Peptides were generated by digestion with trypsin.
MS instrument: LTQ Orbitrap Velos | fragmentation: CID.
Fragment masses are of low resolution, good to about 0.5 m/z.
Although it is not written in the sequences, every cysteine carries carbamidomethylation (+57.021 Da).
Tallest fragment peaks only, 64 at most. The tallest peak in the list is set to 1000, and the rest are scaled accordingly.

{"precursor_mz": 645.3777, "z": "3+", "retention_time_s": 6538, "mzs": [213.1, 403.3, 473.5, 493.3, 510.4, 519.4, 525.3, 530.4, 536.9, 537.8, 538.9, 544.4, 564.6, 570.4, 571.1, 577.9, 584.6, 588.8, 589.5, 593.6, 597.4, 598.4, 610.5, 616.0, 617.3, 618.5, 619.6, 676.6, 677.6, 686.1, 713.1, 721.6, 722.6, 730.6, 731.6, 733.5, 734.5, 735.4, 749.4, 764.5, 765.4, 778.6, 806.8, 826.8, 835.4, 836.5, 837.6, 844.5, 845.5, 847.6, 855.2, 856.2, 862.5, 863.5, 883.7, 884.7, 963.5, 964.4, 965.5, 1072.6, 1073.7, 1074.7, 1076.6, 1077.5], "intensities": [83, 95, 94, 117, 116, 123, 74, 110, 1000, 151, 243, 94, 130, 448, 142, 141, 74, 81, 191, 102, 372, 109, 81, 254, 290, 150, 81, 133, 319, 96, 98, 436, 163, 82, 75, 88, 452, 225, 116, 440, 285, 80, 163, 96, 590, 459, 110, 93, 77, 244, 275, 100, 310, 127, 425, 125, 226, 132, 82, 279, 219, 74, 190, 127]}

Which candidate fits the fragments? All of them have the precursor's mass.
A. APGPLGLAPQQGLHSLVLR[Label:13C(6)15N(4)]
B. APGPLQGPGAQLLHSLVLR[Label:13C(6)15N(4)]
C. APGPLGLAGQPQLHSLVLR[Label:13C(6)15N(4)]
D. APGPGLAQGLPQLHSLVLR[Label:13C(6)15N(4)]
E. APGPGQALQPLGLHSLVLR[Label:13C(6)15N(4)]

Answer D: APGPGLAQGLPQLHSLVLR[Label:13C(6)15N(4)]. Matched b and y ions: 11 for A, 11 for B, 14 for C, 17 for D and 8 for E.

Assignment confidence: 99%
Peaks accounted for: y4 510.4, y5 597.4, y6 734.5, y7 847.6, y9 1072.6, y9²⁺ 536.9, y10²⁺ 593.6, y12²⁺ 686.1, y13²⁺ 721.6, y15²⁺ 806.8, y16²⁺ 855.2, y16³⁺ 570.4, y17²⁺ 883.7, b6 493.3, b9 749.4, b10 862.5, b12²⁺ 544.4, b15²⁺ 713.1, y10-H2O²⁺ 584.6, b10-H2O 844.5, y5 M+1 598.4, y6 M+1 735.4, b10 M+1 863.5, y9 M+1 1073.7